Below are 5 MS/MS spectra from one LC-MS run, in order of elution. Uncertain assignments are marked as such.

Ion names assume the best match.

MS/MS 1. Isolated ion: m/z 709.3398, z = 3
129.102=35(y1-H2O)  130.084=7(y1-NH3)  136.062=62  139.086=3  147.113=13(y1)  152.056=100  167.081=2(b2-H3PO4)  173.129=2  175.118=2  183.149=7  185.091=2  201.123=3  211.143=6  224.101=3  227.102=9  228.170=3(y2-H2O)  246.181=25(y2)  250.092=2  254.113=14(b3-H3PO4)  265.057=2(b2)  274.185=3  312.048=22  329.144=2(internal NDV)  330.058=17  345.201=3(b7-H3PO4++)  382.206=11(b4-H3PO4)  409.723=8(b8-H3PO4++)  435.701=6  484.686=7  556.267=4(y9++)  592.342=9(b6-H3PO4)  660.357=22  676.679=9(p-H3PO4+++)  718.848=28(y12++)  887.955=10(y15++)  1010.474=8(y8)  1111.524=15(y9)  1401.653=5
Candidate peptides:
#1 S(ph)PSKPLPEVTDEYKNDVK, likely, 80%
#2 SPS(ph)KPLPEVTDEYKNDVK, unlikely, 20%
Taxon: Homo sapiens

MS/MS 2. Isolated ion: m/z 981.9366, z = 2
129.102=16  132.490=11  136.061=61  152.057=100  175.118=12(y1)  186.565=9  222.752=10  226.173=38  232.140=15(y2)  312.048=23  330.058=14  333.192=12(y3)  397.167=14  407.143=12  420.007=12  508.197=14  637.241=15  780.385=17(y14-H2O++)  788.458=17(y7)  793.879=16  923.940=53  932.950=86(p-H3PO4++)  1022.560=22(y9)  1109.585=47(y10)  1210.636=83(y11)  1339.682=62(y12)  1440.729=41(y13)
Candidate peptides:
#1 MS(ph)SHTETSSFLQTLTGR, possible, 55%
#2 MSS(ph)HTETSSFLQTLTGR, possible, 45%
Taxon: Homo sapiens

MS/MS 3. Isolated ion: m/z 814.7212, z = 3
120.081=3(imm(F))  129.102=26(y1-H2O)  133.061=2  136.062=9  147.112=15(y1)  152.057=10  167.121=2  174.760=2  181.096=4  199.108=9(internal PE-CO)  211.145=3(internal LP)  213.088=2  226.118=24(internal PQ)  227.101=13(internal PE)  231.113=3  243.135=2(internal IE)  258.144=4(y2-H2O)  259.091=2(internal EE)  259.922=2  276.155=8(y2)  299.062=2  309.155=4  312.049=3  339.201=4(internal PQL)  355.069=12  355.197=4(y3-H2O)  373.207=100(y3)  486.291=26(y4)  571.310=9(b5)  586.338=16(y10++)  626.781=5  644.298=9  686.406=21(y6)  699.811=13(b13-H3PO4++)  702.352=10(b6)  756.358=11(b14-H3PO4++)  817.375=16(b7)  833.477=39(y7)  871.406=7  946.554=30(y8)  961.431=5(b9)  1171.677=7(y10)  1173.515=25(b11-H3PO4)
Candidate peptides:
#1 KIEEAMDGSET(ph)PQLFTVLPEK, probable, 90%
#2 KIEEAMDGS(ph)ETPQLFTVLPEK, unlikely, 5%
Modifications: phosphorylation on T11
Monoisotopic mass: 2441.1437 Da
Precursor mass error: -0.8 ppm
Bonds covered: 12 of 20
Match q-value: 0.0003
Taxon: Homo sapiens

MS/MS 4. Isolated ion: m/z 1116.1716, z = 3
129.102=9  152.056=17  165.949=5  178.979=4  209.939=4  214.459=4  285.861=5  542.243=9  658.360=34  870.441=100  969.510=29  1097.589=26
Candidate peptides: not identified

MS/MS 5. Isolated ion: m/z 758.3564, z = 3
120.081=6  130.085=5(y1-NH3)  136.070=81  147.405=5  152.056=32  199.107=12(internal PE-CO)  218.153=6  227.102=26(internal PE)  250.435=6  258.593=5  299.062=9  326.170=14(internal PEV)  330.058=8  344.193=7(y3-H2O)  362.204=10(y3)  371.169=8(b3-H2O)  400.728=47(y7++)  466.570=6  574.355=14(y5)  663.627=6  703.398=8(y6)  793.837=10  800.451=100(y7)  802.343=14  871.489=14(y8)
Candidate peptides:
#1 TWTLC(cam)GT(ph)PEYLAPEVIQSK, unlikely, 35%
#2 T(ph)WTLC(cam)GTPEYLAPEVIQSK, unlikely, 35%
#3 TWT(ph)LC(cam)GTPEYLAPEVIQSK, unlikely, 10%
#4 TWTLC(cam)GTPEY(ph)LAPEVIQSK, unlikely, 10%

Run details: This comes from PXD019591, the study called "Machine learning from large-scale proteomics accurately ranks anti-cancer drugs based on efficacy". The sample derives from Homo sapiens. Experimental condition: material: cancer cell line. Cleavage enzyme: trypsin. The measurements were made on Q Exactive Plus.